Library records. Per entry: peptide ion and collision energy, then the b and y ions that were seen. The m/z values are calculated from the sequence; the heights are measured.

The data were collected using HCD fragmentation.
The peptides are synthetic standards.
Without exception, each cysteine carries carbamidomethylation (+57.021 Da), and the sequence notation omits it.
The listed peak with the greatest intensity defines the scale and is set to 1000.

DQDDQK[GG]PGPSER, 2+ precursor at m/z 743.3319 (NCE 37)
175.119,70 y1
244.093,100 b2
304.162,20 y2
359.120,50 b3
474.147,50 b4
488.246,40 y4
545.268,60 y5
602.205,30 b5
642.321,1000 y6
844.343,30 b6
884.458,110 y7
1012.517,50 y8
1127.544,50 y9
1242.571,60 y10

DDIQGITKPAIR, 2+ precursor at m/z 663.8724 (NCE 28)
175.119,210 y1
231.061,70 b2
344.145,230 b3
428.274,260 y8^2+
456.293,490 y4
472.204,90 b4
492.303,350 y9^2+
520.275,50 b10^2+
529.225,230 b5
548.846,620 y10^2+
584.388,220 y5
606.359,170 y11^2+
685.436,920 y6
798.520,250 y7
855.541,1000 y8
983.600,380 y9

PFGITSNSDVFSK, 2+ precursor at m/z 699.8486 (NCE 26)
147.113,130 y1
234.145,340 y2
245.128,820 b2
302.150,870 b3
381.213,310 y3
415.234,660 b4
480.282,220 y4
492.735,20 y9^2+
516.282,180 b5
577.788,20 y11^2+
595.309,50 y5
603.314,40 b6
651.322,170 y12^2+
682.341,150 y6
717.357,30 b7
796.384,140 y7
804.389,10 b8
883.416,370 y8
919.416,110 b9
984.463,1000 y9
1018.484,70 b10
1097.547,100 y10
1154.569,750 y11
1165.552,30 b11
1301.637,190 y12

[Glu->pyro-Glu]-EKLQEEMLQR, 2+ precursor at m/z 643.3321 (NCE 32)
175.119,450 y1
240.134,690 b2
303.178,260 y2
353.218,540 b3
416.262,250 y3
481.277,170 b4
523.769,40 y8^2+
547.302,410 y4
587.816,40 y9^2+
610.320,40 b5
676.345,640 y5
739.362,40 b6
805.387,1000 y6
870.403,30 b7
933.446,720 y7
1046.530,340 y8